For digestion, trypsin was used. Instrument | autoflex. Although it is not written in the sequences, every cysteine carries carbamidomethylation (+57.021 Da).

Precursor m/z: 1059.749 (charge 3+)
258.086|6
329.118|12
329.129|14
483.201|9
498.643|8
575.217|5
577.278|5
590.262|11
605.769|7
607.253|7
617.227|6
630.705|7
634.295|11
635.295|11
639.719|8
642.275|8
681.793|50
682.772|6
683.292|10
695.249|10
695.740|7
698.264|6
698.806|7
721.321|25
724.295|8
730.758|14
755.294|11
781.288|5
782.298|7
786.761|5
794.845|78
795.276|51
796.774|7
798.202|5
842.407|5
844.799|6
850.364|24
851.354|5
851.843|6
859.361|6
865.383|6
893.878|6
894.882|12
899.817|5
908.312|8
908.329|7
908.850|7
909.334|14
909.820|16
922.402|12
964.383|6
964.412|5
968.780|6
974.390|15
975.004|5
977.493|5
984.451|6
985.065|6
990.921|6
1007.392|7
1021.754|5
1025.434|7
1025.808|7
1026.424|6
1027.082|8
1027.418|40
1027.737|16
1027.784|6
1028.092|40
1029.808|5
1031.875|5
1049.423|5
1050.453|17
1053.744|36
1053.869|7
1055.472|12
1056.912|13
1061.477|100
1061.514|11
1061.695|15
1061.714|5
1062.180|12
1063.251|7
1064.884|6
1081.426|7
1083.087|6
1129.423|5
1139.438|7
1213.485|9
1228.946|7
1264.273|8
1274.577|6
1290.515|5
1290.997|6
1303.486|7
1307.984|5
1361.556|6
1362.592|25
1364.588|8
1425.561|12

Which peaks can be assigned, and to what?
577.278 y4, 634.295 y5, 721.321 y6, 850.364 y7, 1050.453 y9, 1362.592 y12, 681.793 y12++, 794.845 y14++, 859.361 y15++, 894.882 y16++, 1290.515 y22++, 258.086 b2, 329.129 b3, 483.201 b5, 964.383 b9, 695.249 b12++, 730.758 b13++, 795.276 b14++, 908.329 b16++, 1228.946 b22++, 786.761 b14-NH3++, 899.817 b16-NH3++, 1027.082 prec-H3PO4+++, 1053.744 prec-H2O+++, 642.275 internal PSQEAE

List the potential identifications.
CPAPGDTQHS(ph)EEAEPEPSQEAESGSWER [90%]; or CPAPGDT(ph)QHSEEAEPEPSQEAESGSWER [10%]